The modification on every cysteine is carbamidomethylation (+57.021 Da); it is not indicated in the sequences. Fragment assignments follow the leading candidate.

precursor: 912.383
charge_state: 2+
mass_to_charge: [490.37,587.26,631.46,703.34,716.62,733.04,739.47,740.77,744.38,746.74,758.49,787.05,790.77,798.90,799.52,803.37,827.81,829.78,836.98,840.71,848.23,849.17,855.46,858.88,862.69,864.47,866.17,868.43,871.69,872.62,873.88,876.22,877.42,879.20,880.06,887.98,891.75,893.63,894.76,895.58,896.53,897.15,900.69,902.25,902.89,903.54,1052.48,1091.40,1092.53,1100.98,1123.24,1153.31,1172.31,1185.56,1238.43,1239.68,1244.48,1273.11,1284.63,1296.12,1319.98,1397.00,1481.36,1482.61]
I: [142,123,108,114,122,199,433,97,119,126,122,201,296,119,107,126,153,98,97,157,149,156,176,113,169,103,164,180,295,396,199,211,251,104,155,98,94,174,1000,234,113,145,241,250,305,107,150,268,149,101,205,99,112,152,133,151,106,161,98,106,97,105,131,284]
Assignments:
- 1238.43: y10
- 1481.36: y12 +GW
- 790.77: y13²⁺ +V
- 855.46: y14²⁺ +E
- 733.04: y6 or b6
- 848.23: y7 or b7
- 1091.40: y9 or b9
- 902.89: p-H2O²⁺
Ranked matches:
* NEVGWFDQDENNSNR (probable)
Molecular formula: C75H106N24O30; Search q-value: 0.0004; Protein match: Uncharacterized protein (KP509_14G054100, A0A8T2T7Z6); Residues: 800-814; Order not fixed by the main ion series: G4-W5, F6-R15

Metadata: Sample organism: Ceratopteris richardii. Recorded for this sample: run type: fraction series; material: frond extract; extract: native extract, size exclusion chromatography. Peptides were produced with trypsin as the protease. Instrument: Orbitrap Fusion. Fragments were measured at unit resolution, so match them within 0.5 m/z.